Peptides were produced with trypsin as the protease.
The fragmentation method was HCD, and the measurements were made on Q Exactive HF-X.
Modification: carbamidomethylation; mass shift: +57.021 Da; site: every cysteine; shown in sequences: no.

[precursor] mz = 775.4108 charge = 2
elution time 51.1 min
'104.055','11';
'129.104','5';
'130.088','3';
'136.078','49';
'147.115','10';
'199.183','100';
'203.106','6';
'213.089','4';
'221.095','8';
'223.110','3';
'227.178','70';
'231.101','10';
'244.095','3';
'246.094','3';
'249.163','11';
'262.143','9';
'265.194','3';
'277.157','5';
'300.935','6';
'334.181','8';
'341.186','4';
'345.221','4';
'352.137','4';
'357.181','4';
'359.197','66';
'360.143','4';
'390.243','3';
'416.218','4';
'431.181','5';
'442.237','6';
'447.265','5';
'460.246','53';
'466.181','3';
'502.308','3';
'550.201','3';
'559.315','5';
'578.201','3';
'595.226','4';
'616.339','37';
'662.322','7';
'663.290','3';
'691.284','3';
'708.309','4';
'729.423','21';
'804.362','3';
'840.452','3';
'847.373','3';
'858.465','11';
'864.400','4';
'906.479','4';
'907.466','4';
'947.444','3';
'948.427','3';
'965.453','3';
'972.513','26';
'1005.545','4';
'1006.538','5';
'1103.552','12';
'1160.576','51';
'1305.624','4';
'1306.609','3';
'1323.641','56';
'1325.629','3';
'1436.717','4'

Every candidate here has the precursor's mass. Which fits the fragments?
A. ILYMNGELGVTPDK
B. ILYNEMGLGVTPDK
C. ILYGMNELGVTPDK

Candidate C: ILYGMNELGVTPDK.

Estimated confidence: very high
Ion assignments:
a2	199.183
b2	227.178
y3	359.197
y12	1323.641
y4	460.246
y11	1160.576
Y immonium	136.078
y6	616.339
y9	972.513
y7	729.423
y10	1103.552
y8	858.465
M immonium	104.055
int. LY-CO	249.163
y1	147.115
y2	262.143
int. YG	221.095
int. LYG	334.181
y12++	662.322
y4-H2O	442.237
y5	559.315
int. LY	277.157
b4	447.265
y1-H2O	129.104
y13	1436.717
int. YGM	352.137
y3-H2O	341.186
y12-H2O	1305.624
int. NEL	357.181
int. PD	213.089
y1-NH3	130.088
int. NE	244.095
y12-NH3	1306.609
int. YGMN	466.181
b7-NH3	804.362
b3	390.243
y8-H2O	840.452
int. MN	246.094
Probable co-eluting peptide: TEEALVNQDAFALK (2+, m/z 774.91): b2 231.101, b3 360.143, b4 431.181, y8 906.479, y9 1005.545